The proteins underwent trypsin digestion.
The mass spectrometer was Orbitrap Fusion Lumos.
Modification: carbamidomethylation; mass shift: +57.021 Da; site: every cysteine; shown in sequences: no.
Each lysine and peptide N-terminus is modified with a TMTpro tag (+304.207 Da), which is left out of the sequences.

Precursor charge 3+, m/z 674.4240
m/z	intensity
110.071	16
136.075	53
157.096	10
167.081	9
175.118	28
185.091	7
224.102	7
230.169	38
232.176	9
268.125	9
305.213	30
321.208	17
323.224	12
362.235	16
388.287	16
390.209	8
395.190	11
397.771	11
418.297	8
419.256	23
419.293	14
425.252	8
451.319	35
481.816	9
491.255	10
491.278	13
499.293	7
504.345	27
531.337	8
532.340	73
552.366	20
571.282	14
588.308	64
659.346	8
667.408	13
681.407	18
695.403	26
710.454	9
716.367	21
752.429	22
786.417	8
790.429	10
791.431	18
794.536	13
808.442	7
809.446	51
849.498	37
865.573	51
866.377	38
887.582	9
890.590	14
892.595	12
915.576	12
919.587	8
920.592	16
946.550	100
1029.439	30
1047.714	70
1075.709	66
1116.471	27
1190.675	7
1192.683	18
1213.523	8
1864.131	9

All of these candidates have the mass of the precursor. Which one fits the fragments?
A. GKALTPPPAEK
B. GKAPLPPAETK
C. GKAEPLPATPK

B, GKAPLPPAETK.

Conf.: 99%
Fragment annotation: cleaved tag (305.213), b1 (362.235), internal PPAE (395.190), b2^2+ (397.771), y5^2+ (425.252), y1 (451.319), b4^2+ (481.816), y2 (552.366), y3 (681.407), b2 (794.536), y5 (849.498), b3 (865.573), y6 (946.550), a5 (1047.714), b5 (1075.709)